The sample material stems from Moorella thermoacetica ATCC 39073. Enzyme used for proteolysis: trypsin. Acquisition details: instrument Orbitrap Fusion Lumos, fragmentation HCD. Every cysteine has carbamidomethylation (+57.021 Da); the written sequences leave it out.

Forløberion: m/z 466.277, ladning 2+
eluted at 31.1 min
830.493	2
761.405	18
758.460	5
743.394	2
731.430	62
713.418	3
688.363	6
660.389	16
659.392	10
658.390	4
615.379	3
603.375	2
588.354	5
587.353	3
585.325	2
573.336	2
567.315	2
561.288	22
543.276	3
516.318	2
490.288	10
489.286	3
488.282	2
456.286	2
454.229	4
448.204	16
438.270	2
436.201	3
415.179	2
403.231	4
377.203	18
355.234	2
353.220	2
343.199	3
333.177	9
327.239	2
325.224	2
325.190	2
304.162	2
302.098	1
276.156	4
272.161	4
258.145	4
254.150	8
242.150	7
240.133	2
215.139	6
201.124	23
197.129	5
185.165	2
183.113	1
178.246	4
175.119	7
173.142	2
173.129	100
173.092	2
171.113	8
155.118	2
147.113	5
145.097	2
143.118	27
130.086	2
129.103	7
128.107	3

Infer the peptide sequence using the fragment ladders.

Taking the precursor at m/z 466.277 with its charge of 2+, we get a neutral mass of 930.539 Da.

y fragments, read from the C-terminus, starting with one water and one proton (19.018):
y1 147.113: +128.095 = K
y2 276.156: +129.043 = E
y3 377.203: +101.047 = T
y4 490.288: +113.085 = L/I
y5 603.375: +113.087 = L/I
y6 660.389: +57.014 = G
y7 731.430: +71.041 = A
y8 830.493: +99.063 = V
Difference between MH+ and the last y ion: 101.05 = T

Reading the b ions from the N-terminus, with a proton (1.007) as the start:
b2 201.124: +200.117 = a gap that may be L/I + S, or T + V (this step gives no order)
b3 272.161: +71.037 = A

So the match is TVAGIITEK, and its mass works out to 930.539 Da. Telling L from I takes more than these masses.

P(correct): 0.99
Peak annotations:
173.129  a2+
731.430  y7+
143.118  int(VA-CO)
201.124  b2+
377.203  y3+
660.389  y6+
490.288  y4+
171.113  int(VA)
254.150  b3-H2O+
242.150  int(AGI)
129.103  y1-H2O+
215.139  int(IT)
197.129  int(IT-H2O)
147.113  y1+
272.161  b3+
258.145  y2-H2O+
276.156  y2+
713.418  y7-H2O+
355.234  int(AGII)
603.375  y5+
130.086  y1-NH3+
830.493  y8+
183.113  b2-H2O+